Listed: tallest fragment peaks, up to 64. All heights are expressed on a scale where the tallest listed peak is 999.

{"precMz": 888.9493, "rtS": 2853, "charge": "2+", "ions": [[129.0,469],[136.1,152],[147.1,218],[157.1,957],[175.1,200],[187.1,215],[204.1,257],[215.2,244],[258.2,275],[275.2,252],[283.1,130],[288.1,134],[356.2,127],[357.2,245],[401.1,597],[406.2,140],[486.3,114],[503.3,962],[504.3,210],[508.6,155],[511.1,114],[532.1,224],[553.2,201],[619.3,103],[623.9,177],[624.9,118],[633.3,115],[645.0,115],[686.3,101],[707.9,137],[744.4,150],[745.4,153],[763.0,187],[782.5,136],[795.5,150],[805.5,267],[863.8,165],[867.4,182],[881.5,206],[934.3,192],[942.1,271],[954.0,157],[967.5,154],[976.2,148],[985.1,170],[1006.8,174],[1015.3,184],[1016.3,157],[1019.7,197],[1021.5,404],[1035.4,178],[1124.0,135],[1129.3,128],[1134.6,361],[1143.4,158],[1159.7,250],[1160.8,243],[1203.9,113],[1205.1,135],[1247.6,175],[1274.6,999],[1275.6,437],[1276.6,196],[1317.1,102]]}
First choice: IRLQEQIYDDPMQK - very high
Modifications: none
Elemental formula: C77H125N21O25S
Calculated mass: 1775.8876 Da
Matched intensity: 31%
Cleavages seen: 6 of 13
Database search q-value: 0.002
Organism: Mus musculus
Precursor neutral mass: 1775.884 Da
Residues the ladder does not order: I1-I7, Y8-D9
Identified fragments: 129.0: y1-H2O; 136.1: Y immonium; 147.1: y1; 258.2: y2-NH3; 275.2: y2; 406.2: y3; 503.3: y4; 504.3: y4 iso1; 881.5: b7; 1159.7: b9; 1274.6: b10; 1275.6: b10 iso1

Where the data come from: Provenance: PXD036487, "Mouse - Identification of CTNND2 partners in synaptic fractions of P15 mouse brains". Source species: Mus musculus. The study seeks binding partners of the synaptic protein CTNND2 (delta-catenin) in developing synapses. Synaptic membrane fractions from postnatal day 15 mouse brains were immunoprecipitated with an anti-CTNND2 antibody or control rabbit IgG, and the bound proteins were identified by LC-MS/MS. Conditions of this sample: strain: Swiss; material: brain synaptic membrane fraction; time: postnatal day 15. Digestion enzyme: trypsin. For these measurements the instrument was Orbitrap Fusion and fragmentation was done by HCD. MS2 resolution: low (0.5 m/z tolerance).